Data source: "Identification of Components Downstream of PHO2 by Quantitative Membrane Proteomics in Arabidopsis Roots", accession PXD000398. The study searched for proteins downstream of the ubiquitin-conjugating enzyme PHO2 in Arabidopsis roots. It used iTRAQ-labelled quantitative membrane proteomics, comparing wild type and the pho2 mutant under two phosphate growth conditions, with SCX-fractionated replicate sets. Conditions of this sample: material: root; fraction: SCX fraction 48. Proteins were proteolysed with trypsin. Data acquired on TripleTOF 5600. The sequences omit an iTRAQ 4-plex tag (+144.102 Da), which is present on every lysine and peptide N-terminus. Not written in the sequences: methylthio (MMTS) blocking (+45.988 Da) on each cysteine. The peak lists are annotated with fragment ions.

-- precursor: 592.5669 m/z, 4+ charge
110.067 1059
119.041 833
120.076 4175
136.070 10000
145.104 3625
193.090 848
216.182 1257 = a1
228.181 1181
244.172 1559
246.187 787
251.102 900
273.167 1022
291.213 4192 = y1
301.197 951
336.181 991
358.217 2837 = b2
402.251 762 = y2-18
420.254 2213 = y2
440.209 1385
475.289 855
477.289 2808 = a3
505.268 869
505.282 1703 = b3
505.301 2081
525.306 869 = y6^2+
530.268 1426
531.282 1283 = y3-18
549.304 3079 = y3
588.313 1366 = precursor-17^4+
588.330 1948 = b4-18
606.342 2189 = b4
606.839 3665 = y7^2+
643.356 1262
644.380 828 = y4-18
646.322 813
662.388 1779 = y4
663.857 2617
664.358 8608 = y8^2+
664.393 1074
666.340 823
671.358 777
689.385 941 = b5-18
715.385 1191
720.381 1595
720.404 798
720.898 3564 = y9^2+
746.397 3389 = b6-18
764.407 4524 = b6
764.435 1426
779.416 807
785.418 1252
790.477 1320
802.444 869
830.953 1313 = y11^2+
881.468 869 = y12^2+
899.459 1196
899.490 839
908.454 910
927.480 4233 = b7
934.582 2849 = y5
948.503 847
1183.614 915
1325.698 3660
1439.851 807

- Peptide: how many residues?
  16 residues long.

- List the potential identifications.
  VNFTTGYIDYDKLEEK
Est. probability: 0.99
Close rivals: n/a

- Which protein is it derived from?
  Serine hydroxymethyltransferase 4 (SHM4, O23254), residues 161 to 176 (not unique: other genes encoding it, 2).

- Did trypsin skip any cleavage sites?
  1 (after K12).

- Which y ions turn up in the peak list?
  y1, y2, y3, y4, y5, y6, y7, y8, y9, y11 and y12.